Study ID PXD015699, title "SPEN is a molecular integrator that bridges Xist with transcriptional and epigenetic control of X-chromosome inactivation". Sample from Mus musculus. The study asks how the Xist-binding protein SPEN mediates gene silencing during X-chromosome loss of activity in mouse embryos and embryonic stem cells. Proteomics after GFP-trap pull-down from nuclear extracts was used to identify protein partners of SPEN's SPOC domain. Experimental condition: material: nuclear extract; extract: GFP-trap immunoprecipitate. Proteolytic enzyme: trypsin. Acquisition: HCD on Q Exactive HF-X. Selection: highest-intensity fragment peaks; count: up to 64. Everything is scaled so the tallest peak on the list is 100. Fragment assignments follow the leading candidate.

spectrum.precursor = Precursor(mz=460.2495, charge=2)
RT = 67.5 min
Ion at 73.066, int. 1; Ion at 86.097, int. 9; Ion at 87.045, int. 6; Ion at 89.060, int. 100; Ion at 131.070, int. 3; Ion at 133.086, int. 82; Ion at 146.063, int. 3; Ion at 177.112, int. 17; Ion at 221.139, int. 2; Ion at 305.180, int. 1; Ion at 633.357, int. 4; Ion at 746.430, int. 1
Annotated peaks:
86.097,imm. L/I
146.063,a1
305.180,y3
633.357,y6
746.430,y7
Interpretation: (ac)-MLSQIASK
Reliability: 90%
Runners-up: none close
Mods: acetylation on the N-terminus | Elemental formula: C39H70N10O13S | Theoretical neutral mass: 918.4845 Da | Precursor mass error: -0.0 ppm | Share of listed intensity explained: 8% | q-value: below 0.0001